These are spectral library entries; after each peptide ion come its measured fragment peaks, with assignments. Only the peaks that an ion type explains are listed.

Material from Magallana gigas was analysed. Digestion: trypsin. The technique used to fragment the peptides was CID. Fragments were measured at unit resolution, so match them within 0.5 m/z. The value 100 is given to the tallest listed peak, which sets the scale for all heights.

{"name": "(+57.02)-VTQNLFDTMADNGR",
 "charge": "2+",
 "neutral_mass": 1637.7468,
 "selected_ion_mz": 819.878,
 "Mz": [346.23,461.28,500.25,532.27,613.32,614.40,663.31,691.53,732.45,741.76,742.46,743.44,760.46,761.51,764.32,765.41,811.12,861.39,875.39,879.35,880.34,958.36,976.43,1008.43,1009.53,1026.38,1027.47,1089.40,1107.45,1139.50,1140.59,1150.45,1178.49,1253.55,1254.60,1381.57,1382.57],
 "i": [11,22,22,36,78,17,23,20,9,12,7,11,26,8,33,9,34,8,17,59,16,12,22,12,8,100,32,17,7,18,8,7,16,25,12,17,10],
 "assignment": ["y3","y4","b4","y5","b5","b5 13C","y6","y12++","a6","y13++","b6-H2O","b6-NH3","b6","b6 13C","y7","y7 13C","precursor-H2O++","y8-H2O","b7","y8","y8 13C","b8-H2O","b8","y9-H2O","y9-H2O 13C","y9","y9 13C","b9-H2O","b9","y10","y10 13C","a10","b10","y11","y11 13C","y12","y12 13C"]}
Conf.: 85%